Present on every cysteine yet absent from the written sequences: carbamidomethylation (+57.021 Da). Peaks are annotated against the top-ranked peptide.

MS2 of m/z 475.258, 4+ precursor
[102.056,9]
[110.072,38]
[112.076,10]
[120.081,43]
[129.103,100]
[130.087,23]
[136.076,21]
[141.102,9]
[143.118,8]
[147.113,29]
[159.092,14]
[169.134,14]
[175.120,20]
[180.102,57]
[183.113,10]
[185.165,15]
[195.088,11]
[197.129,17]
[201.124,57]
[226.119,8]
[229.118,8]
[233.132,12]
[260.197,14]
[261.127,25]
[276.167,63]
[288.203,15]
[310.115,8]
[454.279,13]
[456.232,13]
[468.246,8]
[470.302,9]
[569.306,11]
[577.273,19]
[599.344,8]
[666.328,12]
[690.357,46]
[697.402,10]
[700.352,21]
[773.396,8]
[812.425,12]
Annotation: 147.113 [y1]; 260.197 [y2]; 454.279 [y4]; 569.306 [y5]; 697.402 [y6]; 812.425 [y7]; 229.118 [b2]; 470.302 [b4]; 599.344 [b5]; 129.103 [y1-H2O]; 130.087 [y1-NH3]; 201.124 [a2]; 310.115 [DGH internal]; 102.056 [imm E]; 110.072 [imm H]
Top hit: DLKLENLM[Oxidation]LDKDGHIK, 65%; alternatively DIKLENLM[Oxidation]LDKDGHIK, 30%
The I/L forms fit the peaks equally well.

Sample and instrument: Species sampled: Homo sapiens. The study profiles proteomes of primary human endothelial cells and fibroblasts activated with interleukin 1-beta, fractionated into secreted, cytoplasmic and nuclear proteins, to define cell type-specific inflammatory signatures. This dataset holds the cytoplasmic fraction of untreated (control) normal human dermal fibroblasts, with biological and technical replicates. Recorded for this sample: material: primary fibroblasts; treatment: untreated control; extract: cytoplasmic fraction; method: LC-MS/MS data-dependent, Q Exactive, label-free. Digestion: trypsin. MS2 fragmentation method: HCD.